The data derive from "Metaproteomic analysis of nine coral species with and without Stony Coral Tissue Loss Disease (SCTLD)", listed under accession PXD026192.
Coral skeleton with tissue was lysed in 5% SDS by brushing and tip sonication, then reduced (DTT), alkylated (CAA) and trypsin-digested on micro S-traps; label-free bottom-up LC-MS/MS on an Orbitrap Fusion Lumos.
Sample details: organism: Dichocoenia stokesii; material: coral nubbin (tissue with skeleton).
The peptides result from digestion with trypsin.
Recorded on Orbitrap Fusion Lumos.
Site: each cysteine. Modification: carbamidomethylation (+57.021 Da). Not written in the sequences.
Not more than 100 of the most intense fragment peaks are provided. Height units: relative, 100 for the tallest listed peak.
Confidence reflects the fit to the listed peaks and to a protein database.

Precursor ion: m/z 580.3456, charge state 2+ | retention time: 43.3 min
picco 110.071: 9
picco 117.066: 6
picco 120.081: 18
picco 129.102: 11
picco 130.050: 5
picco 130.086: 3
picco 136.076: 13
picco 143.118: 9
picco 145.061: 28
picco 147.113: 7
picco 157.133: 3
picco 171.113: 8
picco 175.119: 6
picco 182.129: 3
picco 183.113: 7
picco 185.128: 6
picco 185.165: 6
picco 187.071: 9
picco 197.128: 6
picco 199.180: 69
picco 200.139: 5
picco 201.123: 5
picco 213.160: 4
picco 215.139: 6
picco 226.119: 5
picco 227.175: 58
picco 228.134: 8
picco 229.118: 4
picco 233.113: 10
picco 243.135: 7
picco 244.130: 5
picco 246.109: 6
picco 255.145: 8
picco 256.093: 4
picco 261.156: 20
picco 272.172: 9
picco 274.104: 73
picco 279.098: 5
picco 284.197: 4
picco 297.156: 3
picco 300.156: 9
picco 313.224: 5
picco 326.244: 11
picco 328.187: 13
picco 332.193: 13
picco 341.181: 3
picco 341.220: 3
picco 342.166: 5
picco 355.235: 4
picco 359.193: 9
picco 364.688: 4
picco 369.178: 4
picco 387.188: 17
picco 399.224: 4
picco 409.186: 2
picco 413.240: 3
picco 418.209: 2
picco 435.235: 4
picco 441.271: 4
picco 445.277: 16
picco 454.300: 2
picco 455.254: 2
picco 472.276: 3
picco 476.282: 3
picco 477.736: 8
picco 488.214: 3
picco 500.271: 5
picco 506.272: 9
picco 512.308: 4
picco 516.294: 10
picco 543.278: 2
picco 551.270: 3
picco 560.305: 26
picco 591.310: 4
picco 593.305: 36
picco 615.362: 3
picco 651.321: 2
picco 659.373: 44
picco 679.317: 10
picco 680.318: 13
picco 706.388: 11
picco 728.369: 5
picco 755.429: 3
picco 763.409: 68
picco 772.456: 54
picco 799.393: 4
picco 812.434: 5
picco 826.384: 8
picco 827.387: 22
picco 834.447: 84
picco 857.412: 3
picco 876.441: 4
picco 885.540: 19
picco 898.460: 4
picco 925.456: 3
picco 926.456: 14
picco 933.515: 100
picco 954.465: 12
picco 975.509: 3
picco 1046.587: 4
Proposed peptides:
* LIVAGISAYPR [99%]
PTMs: none
Chemical formula: C54H90N14O14
Precursor error: +0.5 ppm
Intensity explained: 44%
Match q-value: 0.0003
Residues whose order the peaks leave open: none
Annotation: 136.08 -> imm(Y), 143.12 -> VA-CO internal, 171.11 -> VA internal, 175.12 -> y1, 183.11 -> IS-H2O internal, 185.17 -> IV-CO internal, 199.18 -> a2, 201.12 -> IS internal, 213.16 -> IV internal, 227.18 -> b2, 228.13 -> VAG internal, 255.15 -> y2-NH3, 272.17 -> y2, 284.20 -> IVA internal, 297.16 -> y5^2, 326.24 -> b3, 341.22 -> IVAG internal, 418.21 -> y3-NH3, 435.24 -> y3, 454.30 -> b5, 506.27 -> y4, 593.31 -> y5, 706.39 -> y6, 763.41 -> y7, 834.45 -> y8, 933.52 -> y9